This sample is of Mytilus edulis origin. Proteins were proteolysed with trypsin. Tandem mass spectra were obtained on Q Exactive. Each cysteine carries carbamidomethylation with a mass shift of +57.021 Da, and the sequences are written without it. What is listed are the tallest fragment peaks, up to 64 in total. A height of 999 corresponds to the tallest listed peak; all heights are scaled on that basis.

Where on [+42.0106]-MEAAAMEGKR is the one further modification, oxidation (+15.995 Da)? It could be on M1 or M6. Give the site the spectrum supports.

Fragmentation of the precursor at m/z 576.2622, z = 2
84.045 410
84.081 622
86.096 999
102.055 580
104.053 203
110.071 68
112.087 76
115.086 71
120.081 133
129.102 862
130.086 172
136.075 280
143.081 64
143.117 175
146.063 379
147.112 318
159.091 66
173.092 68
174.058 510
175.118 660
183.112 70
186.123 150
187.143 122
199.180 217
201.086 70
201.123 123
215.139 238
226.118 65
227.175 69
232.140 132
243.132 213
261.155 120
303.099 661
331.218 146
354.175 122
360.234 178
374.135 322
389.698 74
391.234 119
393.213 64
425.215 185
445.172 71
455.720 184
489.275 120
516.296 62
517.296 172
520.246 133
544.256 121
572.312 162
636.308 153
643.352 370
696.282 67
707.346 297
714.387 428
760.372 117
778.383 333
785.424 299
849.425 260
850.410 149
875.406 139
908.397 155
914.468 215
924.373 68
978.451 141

M6 bears the modification, and the peptide is [+42.0106]-MEAAAM[+15.9949]EGKR. Ion evidence (b1 at 174.058, b2 at 303.099 and y7 at 778.383) fits M6, not M1.

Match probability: 99%
Peak assignments:
immonium E-H2O 84.045
immonium K-NH3 84.081
immonium E 102.055
immonium M 104.053
immonium R-NH3 112.087
a1 146.063
b1 174.058
y1 175.118
b2 303.099
y6²⁺ 354.175
y3 360.234
b3 374.135
y7²⁺ 389.698
y8-CH4SO²⁺ 393.213
y8²⁺ 425.215
b4 445.172
y4 489.275
y5-CH4SO 572.312
y5 636.308
y6-CH4SO 643.352
y6 707.346
y7-CH4SO 714.387
y7-H2O 760.372
y7 778.383
y8-CH4SO 785.424
y8 849.425
y9-CH4SO 914.468
y9 978.451